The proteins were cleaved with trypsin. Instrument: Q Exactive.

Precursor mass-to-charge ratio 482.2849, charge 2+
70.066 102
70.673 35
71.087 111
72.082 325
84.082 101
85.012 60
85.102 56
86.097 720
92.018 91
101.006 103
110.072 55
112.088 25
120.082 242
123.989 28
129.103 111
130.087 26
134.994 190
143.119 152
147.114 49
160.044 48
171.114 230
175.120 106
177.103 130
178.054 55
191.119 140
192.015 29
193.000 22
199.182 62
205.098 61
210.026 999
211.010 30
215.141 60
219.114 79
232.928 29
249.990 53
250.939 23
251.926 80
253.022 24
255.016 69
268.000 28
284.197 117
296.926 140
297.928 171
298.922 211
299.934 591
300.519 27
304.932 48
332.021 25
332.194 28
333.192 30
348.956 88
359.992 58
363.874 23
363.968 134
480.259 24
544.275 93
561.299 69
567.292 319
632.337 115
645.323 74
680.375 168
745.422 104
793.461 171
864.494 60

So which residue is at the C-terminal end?
That is arginine (R).

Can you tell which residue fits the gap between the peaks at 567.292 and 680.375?
A gap of 113.083 fits leucine or isoleucine (L/I), residue mass 113.084.

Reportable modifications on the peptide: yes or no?
Nope.

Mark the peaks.
y1 +R (175.120) | y3 +GT (333.192) | y4 +F (480.259) | y5 +S (567.292) | y6 +L (680.375) | y7 +L (793.461) | y8 +A (864.494) | b2 +VA (171.114) | b3 +L (284.197) | a2 (143.119) | imm(V) (72.082) | imm(L/I) (86.097) | imm(R-NH3) (112.088) | imm(F) (120.082)

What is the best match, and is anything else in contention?
VALLSFGTR - near certain, 99%

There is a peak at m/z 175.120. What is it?
The signal at m/z 175.120 is annotated y1: the last residue (R), charge 1+.

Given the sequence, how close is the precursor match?
From the calculated m/z, 482.2847, an error of +0.3 ppm follows.

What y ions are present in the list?
y1, y3, y4, y5, y6, y7 and y8.

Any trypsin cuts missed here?
No.